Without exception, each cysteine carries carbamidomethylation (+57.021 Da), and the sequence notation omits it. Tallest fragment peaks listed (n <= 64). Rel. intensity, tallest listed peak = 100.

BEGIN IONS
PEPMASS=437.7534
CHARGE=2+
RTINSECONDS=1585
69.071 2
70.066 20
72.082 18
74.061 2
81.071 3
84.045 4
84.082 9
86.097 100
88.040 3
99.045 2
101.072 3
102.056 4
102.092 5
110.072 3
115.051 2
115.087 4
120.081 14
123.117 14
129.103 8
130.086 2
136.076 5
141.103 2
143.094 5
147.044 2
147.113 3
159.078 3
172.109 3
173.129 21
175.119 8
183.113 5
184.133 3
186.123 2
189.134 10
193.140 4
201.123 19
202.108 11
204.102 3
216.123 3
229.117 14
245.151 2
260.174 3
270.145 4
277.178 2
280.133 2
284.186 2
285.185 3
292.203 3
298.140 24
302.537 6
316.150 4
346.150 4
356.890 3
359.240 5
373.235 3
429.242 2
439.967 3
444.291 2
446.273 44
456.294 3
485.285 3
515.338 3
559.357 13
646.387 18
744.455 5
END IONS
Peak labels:
m/z 86.097: Imm-L/I
m/z 88.040: a1
m/z 159.078: internal-AS
m/z 175.119: y1
m/z 201.123: a2
m/z 229.117: b2
m/z 298.140: b3-H2O
m/z 316.150: b3
m/z 446.273: y4
m/z 559.357: y5
m/z 646.387: y6
Match: [Formyl]-SLSLLASR, 35%; alternatively S[Formyl]LSLLASR, 30%; alternatively other, 35%
Localization is not certain.
Precursor neutral mass: 873.492 Da

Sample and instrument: The digest was prepared with trypsin. Instrument: Q Exactive HF; fragmentation: HCD.